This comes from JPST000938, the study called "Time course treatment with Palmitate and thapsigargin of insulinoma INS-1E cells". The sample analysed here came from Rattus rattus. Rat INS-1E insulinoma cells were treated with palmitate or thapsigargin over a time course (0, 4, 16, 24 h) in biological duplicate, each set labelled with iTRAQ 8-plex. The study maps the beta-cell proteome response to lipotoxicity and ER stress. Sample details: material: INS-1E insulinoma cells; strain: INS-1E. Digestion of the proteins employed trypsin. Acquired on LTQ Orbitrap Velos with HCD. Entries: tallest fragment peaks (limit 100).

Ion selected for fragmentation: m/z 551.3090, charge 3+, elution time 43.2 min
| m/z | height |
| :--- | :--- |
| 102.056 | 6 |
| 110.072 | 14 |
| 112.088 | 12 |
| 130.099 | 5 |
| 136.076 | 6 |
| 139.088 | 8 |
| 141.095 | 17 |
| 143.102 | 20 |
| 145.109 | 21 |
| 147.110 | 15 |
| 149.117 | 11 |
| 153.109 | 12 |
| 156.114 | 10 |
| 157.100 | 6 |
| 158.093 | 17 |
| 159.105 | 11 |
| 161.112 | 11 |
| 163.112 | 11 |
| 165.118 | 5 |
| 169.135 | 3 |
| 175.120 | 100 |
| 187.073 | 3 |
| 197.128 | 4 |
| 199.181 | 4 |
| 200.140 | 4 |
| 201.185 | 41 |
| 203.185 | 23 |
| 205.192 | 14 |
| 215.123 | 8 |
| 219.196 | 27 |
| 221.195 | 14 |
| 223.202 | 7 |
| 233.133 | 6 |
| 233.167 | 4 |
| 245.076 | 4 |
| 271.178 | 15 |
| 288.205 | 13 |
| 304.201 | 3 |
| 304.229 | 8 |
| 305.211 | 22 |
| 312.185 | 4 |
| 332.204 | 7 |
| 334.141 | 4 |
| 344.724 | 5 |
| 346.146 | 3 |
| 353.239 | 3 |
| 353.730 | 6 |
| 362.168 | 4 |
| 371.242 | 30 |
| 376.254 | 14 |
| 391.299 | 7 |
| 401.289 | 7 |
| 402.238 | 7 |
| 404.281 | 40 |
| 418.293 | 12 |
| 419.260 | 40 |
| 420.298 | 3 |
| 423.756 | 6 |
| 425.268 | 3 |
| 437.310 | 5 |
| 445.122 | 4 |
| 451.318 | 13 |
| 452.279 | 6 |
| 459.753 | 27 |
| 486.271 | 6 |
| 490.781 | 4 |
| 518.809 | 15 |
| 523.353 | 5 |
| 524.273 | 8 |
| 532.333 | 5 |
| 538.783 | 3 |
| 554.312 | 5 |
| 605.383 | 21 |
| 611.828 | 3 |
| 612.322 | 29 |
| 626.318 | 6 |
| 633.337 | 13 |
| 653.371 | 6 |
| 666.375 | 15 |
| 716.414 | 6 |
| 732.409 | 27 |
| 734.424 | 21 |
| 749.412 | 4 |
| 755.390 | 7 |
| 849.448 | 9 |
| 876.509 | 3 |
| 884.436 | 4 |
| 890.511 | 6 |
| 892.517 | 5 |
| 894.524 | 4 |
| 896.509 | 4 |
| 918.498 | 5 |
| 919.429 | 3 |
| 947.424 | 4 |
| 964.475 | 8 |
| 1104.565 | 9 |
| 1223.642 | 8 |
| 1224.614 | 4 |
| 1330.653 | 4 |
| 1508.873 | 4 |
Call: (+304.21)-NLRDDEGFIIR
How sure: secure
Molecular formula: C65[13C]7H118N21[15N]O22
Mass error: +3.4 ppm
Matched intensity: 35%
Backbone bonds with an ion: 10 of 10
Residues whose order the peaks leave open: none
Peak labels: 102.056 (immonium E); 112.088 (immonium R-17); 158.093 (y1-17); 175.120 (y1); 271.178 (y2-17); 288.205 (y2); 305.211 (whole tag); 334.141 (internal-EGF); 344.724 (b3^2); 401.289 (y3); 402.238 (b4^2); 419.260 (b1); 459.753 (b5^2); 524.273 (b6^2); 532.333 (b2); 605.383 (y5); 626.318 (b8^2); 716.414 (y6-18); 734.424 (y6); 849.448 (y7); 890.511 (a5); 918.498 (b5); 964.475 (y8); 1104.565 (b7)